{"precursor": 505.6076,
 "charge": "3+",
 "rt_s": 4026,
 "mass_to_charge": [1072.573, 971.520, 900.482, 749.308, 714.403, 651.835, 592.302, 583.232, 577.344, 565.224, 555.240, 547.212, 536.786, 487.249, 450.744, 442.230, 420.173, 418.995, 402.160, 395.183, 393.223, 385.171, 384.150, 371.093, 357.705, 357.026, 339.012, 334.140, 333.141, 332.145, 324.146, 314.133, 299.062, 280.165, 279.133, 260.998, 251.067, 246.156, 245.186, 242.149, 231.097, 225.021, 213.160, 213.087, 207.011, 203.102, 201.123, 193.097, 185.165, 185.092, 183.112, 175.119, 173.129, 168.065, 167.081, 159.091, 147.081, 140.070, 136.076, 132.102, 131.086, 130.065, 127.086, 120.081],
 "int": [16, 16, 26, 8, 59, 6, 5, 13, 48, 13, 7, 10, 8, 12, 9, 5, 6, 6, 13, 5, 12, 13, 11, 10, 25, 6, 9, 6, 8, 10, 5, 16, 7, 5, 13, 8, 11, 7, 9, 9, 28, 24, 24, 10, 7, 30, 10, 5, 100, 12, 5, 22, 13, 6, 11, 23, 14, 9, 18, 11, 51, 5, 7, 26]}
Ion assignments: [(120.081, "immonium F"), (159.091, "immonium W"), (173.129, "internal VT-CO"), (175.119, "y1"), (183.112, "internal VT-H2O"), (185.165, "a2"), (201.123, "internal VT"), (203.102, "internal TE-CO"), (213.087, "internal TE-H2O"), (213.160, "b2"), (231.097, "internal TE"), (246.156, "y2"), (314.133, "internal TET-H2O"), (324.146, "internal WH"), (332.145, "internal TET"), (357.705, "y6²⁺"), (393.223, "y3"), (395.183, "internal AWH"), (442.230, "y7-NH3²⁺"), (450.744, "y7²⁺"), (536.786, "y9²⁺"), (577.344, "y5"), (592.302, "y10-H2O²⁺"), (651.835, "y11²⁺"), (714.403, "y6"), (900.482, "y7"), (971.520, "y8"), (1072.573, "y9")]
Proposed peptides: {"IVTETAWHALFAR": 0.99}
PTMs: none
Calculated monoisotopic mass: 1513.8041 Da
Error: -2.1 ppm
Share of listed intensity explained: 59%
Protein's organism: Salpingoeca rosetta
Observed mass: 1513.801 Da
Stretches of unproven order: I1-V2, T3-E4, A9-L10

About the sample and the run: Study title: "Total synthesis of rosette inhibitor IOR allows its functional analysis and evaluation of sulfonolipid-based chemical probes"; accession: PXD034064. The protease here was trypsin.